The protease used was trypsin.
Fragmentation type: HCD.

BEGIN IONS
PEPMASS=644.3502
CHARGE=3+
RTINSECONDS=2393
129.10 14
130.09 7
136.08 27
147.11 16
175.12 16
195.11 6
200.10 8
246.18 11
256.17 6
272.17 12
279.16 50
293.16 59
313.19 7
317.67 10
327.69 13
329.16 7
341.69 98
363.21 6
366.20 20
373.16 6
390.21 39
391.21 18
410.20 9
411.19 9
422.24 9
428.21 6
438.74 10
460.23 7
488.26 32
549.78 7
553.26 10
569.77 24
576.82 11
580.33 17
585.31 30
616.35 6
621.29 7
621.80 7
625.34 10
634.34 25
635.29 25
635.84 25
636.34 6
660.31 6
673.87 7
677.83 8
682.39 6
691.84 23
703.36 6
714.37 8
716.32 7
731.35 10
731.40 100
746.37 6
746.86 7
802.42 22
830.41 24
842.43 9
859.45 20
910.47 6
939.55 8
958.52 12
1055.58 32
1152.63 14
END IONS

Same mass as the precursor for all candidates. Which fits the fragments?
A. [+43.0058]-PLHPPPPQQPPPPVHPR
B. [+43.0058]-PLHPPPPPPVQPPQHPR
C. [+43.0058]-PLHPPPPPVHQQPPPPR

Option: B; peptide: [+43.0058]-PLHPPPPPPVQPPQHPR.

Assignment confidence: high
Identified fragments: y1 (175.12) | y2 (272.17) | y5 (634.34) | y5^2 (317.67) | y6 (731.40) | y6^2 (366.20) | y7 (859.45) | y8 (958.52) | y9 (1055.58) | y10 (1152.63) | y10^2 (576.82) | y11^2 (625.34) | y12^2 (673.87) | b3 (391.21) | b4 (488.26) | b5 (585.31) | b5^2 (293.16) | b6^2 (341.69) | b7^2 (390.21) | b8^2 (438.74) | y6-NH3 (714.37) | y7-NH3 (842.43) | a3 (363.21) | internal PP (195.11) | internal PPVQ (422.24) | internal PPQH (460.23) | internal PPPPVQ (616.35)